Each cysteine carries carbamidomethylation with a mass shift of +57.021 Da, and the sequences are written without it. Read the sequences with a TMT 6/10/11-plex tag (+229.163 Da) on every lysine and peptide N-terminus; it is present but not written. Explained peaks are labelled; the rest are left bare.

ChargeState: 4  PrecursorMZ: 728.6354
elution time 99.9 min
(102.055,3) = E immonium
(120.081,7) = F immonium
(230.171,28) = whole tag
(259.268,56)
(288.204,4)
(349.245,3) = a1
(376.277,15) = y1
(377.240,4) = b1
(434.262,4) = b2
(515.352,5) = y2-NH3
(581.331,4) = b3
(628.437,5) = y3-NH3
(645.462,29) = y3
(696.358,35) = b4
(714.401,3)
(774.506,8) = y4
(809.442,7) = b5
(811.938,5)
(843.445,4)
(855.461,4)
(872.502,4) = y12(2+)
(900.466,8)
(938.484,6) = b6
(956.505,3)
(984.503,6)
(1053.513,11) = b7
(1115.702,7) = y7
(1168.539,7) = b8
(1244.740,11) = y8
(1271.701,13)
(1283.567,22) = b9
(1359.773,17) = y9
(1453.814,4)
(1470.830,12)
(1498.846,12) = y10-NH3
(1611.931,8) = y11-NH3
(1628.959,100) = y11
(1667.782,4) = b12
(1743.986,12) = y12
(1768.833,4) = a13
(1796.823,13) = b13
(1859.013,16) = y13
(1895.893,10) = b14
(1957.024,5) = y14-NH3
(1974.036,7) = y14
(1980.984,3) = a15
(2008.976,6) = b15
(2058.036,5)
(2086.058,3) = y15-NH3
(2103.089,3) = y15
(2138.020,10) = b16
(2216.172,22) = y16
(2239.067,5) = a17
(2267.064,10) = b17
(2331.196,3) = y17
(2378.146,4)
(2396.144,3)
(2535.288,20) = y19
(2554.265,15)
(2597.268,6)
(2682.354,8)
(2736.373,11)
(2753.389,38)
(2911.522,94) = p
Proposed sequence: FGFDIEDDDIRN(deam)EVLEELRK - confident, 99%
PTMs: deamidation on N12
Formula: C123[13C]8H205N29[15N]2O43
Monoisotopic mass: 2910.5017 Da
Share of listed intensity explained: 74%
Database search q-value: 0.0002
Protein: 5-amino-6-(5-phospho-D-ribitylamino)uracil phosphatase YcsE (ycsE, P42962)

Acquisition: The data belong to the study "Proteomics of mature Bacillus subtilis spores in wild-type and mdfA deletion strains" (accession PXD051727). The sample was obtained from Bacillus subtilis PY79. The sample: strain: PY79; material: mature spores; extract: high pH reversed-phase peptide fraction; fraction: 3. Peptides were generated by digestion with trypsin. The spectra were recorded on Orbitrap Fusion.